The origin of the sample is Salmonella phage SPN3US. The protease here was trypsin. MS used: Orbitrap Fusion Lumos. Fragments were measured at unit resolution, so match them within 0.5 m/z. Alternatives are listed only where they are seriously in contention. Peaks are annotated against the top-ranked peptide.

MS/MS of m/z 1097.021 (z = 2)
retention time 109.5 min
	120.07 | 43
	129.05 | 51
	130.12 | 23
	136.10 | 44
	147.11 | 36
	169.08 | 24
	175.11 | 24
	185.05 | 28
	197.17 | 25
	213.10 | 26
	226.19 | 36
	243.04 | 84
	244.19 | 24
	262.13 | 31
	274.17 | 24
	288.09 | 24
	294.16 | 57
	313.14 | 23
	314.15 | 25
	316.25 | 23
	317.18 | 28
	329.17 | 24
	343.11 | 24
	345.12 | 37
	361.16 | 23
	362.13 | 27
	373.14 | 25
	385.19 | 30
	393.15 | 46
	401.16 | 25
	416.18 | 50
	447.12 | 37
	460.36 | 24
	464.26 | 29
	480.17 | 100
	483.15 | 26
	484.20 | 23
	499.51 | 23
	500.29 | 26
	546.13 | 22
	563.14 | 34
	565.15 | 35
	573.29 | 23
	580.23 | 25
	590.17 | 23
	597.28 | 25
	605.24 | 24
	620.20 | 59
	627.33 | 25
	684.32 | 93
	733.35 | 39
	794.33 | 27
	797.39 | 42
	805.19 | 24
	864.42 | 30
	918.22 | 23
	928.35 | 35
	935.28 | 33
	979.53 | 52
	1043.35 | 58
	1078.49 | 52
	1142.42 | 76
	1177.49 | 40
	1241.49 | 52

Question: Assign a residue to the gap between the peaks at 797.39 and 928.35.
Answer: The gap amounts to 130.96; the matching residue is methionine (M) at residue mass 131.04.

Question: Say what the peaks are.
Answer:
147.11  y1
294.16  y2
393.15  y3
480.17  y4
627.33  y5
684.32  y6
797.39  y7
928.35  y8
1043.35  y9
1142.42  y10
1241.49  y11
129.05  b2
243.04  b3
447.12  b5
373.14  b4-NH3
935.28  b9-NH3
362.13  a4
120.07  immonium F
136.10  immonium Y

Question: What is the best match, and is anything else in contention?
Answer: GANFGYDNLVVDMLGFSVM[+15.9949]K
Conf.: 0.99